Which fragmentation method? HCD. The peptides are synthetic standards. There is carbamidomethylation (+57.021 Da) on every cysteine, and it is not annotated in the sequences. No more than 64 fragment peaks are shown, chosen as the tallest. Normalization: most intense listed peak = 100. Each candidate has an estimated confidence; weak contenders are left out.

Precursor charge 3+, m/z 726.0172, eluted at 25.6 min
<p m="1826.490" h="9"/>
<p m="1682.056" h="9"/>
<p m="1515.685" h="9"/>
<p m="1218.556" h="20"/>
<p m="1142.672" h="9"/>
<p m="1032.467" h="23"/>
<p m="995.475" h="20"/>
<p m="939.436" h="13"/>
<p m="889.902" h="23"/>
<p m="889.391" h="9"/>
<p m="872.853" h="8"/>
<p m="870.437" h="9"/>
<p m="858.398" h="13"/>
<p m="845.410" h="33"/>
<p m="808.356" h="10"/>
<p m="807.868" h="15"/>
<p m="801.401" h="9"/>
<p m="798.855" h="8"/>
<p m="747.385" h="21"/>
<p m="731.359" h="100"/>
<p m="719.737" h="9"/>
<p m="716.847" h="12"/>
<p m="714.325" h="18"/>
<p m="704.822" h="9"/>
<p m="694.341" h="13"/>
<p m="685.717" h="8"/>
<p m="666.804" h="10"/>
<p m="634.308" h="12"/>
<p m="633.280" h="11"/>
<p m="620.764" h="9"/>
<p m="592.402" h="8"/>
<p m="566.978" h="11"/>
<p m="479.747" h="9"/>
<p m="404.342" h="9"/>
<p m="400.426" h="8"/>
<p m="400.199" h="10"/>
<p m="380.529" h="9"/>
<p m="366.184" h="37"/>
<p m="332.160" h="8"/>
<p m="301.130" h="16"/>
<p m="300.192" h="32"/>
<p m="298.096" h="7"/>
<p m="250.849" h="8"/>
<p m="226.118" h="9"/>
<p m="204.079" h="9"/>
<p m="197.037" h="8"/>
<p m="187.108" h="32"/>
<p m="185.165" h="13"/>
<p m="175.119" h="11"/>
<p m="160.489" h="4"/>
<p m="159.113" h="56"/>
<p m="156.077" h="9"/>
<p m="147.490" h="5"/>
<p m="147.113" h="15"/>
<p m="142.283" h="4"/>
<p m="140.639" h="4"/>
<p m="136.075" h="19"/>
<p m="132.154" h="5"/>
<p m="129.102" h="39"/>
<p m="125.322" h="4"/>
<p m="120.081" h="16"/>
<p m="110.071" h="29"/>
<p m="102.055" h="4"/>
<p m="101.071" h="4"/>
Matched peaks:
110.07  imm(H)
129.10  y1-H2O
136.08  imm(Y)
147.11  y1
159.11  a2
187.11  b2
298.10  internal HC
300.19  b3
301.13  internal YH
366.18  y6++
400.20  internal VYH
479.75  y8++
634.31  y5
731.36  y6
798.86  y14-H2O++
807.87  y14++
845.41  y7
889.39  y15++
995.48  y17++
1218.56  b11
First choice: SVLVYHCTSGNLNPCNRGK (0.99)
Modifications: only the fixed ones
Formula: C90H146N30O29S2